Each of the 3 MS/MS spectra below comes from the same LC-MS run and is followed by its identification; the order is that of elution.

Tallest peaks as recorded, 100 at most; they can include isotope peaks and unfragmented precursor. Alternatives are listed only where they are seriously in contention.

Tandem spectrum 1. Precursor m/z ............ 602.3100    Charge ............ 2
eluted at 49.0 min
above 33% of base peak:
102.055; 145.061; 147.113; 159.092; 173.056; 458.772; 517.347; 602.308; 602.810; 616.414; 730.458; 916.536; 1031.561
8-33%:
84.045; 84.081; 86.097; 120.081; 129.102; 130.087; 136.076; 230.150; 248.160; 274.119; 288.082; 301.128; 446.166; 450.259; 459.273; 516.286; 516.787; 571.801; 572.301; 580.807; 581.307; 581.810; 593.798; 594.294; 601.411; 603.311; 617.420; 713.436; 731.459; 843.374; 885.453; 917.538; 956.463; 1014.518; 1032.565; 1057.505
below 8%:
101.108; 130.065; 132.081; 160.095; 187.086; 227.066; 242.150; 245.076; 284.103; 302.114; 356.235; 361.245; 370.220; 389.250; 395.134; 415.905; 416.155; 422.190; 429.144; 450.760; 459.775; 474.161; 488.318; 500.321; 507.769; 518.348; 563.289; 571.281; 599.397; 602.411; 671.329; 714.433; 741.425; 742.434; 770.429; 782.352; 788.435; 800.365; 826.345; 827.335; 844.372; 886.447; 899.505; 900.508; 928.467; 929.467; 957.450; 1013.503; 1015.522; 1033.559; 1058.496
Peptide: [Carbamyl]-EDWNVRITK - 99%
Bond coverage: 8 of 8 | Measured neutral mass: 1202.605 Da | Order taken from the database: none
Interpreted peaks: 159.092 is W immonium; 730.458 is y(6); 602.308 is precursor++; 173.056 is b(1); 602.810 is precursor++ isotope; 458.772 is y(7)++; 517.347 is y(4); 145.061 is a(1); 147.113 is y(1); 1031.561 is y(8); 102.055 is E immonium; 616.414 is y(5); 916.536 is y(7); 731.459 is y(6) isotope; 516.286 is y(8)++; 248.160 is y(2); 129.102 is y(1)-H2O; 84.081 is K-NH3 immonium; 130.087 is y(1)-NH3; 516.787 is y(8)++ isotope; 1032.565 is y(8) isotope; 459.273 is y(7)++ isotope; 288.082 is b(2); 86.097 is L/I immonium; 843.374 is b(6); 713.436 is y(6)-NH3; 603.311 is precursor++ 2nd isotope; 917.538 is y(7) isotope; 593.798 is precursor-NH3++; 956.463 is b(7); 274.119 is internal DW-CO; 450.259 is y(7)-NH3++; 1057.505 is b(8); 84.045 is E-H2O immonium; 230.150 is y(2)-H2O; 446.166 is a(3); 617.420 is y(5) isotope; 301.128 is internal WN; 160.095 is W immonium isotope; 844.372 is b(6) isotope; 302.114 is internal DW; 361.245 is y(3); 518.348 is y(4) isotope; 928.467 is a(7); 416.155 is internal DWN; 714.433 is y(6)-NH3 isotope; 899.505 is y(7)-NH3; 474.161 is b(3); 507.769 is y(8)-NH3++; 450.760 is y(7)-NH3++ isotope; 459.775 is y(7)++ 2nd isotope; 370.220 is internal NVR; 929.467 is a(7) isotope; 826.345 is b(6)-NH3; 900.508 is y(7)-NH3 isotope; 500.321 is y(4)-NH3; 1033.559 is y(8) 2nd isotope; 422.190 is b(6)++; 101.108 is K immonium

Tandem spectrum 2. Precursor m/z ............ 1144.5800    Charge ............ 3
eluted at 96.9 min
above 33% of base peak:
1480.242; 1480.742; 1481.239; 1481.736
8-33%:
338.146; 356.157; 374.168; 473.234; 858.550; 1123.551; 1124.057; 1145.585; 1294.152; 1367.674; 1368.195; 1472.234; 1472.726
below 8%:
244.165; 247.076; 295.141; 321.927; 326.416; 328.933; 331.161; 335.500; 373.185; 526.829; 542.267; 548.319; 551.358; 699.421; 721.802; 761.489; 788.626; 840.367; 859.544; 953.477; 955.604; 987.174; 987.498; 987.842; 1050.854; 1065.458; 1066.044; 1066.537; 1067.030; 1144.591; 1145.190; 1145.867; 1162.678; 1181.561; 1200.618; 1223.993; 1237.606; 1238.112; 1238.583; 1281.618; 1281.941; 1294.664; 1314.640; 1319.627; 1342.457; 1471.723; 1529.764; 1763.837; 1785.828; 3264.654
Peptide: [Carbamyl]-TTQVPQFILDDFIQNDRAAEC[Carbamidomethyl]NIVVTQPR - 90%
Bond coverage: 8 of 28 | Measured neutral mass: 3430.718 Da | Order taken from the database: T1-Q3, P5-Q6, L9-D10, F12-I23, V24-R29
Interpreted peaks: 1480.742 is y(25)++ isotope; 1481.239 is y(25)++ 2nd isotope; 1480.242 is y(25)++; 1481.736 is y(25)++ 3rd isotope; 374.168 is b(3); 356.157 is b(3)-H2O; 473.234 is b(4); 1367.674 is y(23)++; 1123.551 is y(19)++; 1124.057 is y(19)++ isotope; 1472.234 is y(25)-NH3++ isotope; 1294.152 is y(22)++; 1472.726 is y(25)-NH3++ 2nd isotope; 1066.044 is y(18)++; 1066.537 is y(18)++ isotope; 1529.764 is y(26)++; 1294.664 is y(22)++ isotope; 1238.112 is y(21)++ isotope; 1237.606 is y(21)++; 699.421 is y(6); 1471.723 is y(25)-NH3++; 1067.030 is y(18)++ 2nd isotope; 373.185 is internal PQF

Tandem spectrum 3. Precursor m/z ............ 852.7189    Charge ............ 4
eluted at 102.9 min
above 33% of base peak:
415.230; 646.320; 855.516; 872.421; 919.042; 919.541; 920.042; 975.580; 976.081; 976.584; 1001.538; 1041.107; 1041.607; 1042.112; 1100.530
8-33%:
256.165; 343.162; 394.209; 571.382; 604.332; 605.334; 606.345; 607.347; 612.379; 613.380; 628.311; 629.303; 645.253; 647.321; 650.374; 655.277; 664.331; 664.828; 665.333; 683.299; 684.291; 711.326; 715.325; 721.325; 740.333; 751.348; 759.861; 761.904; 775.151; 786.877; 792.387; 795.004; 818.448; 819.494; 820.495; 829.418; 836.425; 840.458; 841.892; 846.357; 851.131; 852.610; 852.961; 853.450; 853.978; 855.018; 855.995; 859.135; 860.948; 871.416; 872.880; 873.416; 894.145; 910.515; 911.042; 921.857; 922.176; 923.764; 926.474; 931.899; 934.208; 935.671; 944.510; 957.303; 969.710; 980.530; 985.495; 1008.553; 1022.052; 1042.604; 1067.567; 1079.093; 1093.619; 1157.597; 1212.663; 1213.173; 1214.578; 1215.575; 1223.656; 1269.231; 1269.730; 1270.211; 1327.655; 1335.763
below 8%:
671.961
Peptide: PLFSSNPELDNLMIQAIQVLRFHLLELEK - 90%
Bond coverage: 10 of 28 | Measured neutral mass: 3406.846 Da | Order taken from the database: P1-N6, P7-E8, I17-K29
Interpreted peaks: 976.081 is y(16)++ isotope; 1041.607 is y(17)++ isotope; 919.042 is y(15)++; 919.541 is y(15)++ isotope; 976.584 is y(16)++ 2nd isotope; 1041.107 is y(17)++; 1042.112 is y(17)++ 2nd isotope; 975.580 is y(16)++; 646.320 is b(6); 872.421 is b(8); 1100.530 is b(10); 920.042 is y(15)++ 2nd isotope; 855.516 is y(14)++ isotope; 855.018 is y(14)++; 1042.604 is y(17)++ 3rd isotope; 1214.578 is b(11); 628.311 is b(6)-H2O; 819.494 is y(13)++; 1215.575 is b(11) isotope; 1327.655 is b(12); 910.515 is y(15)-NH3++; 647.321 is b(6) isotope; 343.162 is internal LDN; 629.303 is b(6)-NH3; 985.495 is b(9)

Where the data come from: The sample was sourced from Homo sapiens. Sample conditions: strain: U2OS; treatment: hydroxyurea; time: 24 h; extract: His10-SUMO-2 conjugate purification (denaturing). The protease here was trypsin. Note that fragmentation was by HCD.